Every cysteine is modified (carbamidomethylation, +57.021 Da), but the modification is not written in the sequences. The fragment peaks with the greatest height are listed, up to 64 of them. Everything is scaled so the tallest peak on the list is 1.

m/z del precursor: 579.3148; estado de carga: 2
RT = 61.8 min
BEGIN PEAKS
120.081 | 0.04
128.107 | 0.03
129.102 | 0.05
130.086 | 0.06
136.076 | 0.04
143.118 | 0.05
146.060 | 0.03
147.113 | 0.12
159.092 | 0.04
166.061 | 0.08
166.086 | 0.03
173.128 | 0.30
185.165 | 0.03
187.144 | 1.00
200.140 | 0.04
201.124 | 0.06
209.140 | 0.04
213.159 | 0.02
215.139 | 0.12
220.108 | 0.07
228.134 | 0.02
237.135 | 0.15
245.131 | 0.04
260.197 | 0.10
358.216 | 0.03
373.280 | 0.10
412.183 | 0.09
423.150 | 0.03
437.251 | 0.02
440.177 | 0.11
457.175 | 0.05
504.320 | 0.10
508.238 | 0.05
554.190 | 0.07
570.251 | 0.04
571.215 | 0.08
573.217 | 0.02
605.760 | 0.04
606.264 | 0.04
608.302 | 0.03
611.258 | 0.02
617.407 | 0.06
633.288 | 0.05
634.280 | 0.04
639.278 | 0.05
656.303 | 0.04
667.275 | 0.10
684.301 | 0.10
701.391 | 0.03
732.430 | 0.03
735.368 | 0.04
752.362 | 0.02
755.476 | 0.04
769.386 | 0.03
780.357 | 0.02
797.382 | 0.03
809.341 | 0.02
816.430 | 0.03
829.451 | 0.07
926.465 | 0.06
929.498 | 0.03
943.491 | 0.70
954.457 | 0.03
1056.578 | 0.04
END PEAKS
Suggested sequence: TLNN[Ammonia-loss]DIMLIK (prob. 35%); alternatively TLNN[Ammonia-loss]DIMLLK (prob. 35%)
These differ only by I and L, which have the same mass.
Peak labels, assuming the first: 129.102 -> y(1)-H2O | 130.086 -> y(1)-NH3 | 147.113 -> y(1) | 187.144 -> a(2) | 200.140 -> LN-CO internal | 215.139 -> b(2) | 228.134 -> LN internal | 245.131 -> IM internal | 260.197 -> y(2) | 358.216 -> IML internal | 373.280 -> y(3) | 440.177 -> LNN[Ammonia-loss]D internal | 457.175 -> N[Ammonia-loss]DIM internal | 504.320 -> y(4) | 617.407 -> y(5) | 732.430 -> y(6) | 829.451 -> y(7) | 926.465 -> y(8)-NH3 | 943.491 -> y(8) | 1056.578 -> y(9)

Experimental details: The analysed material came from Mus musculus. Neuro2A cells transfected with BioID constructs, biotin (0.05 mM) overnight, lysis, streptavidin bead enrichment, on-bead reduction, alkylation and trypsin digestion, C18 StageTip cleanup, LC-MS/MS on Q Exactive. Sample details: strain: Neuro2A; material: cells; genotype: BioID-EML1 wild type; treatment: biotin; dose: 0.05 mM; extract: streptavidin pull-down of biotinylated proteins. The proteins underwent trypsin digestion. Mass spectrometer: Q Exactive. Fragmentation method: HCD.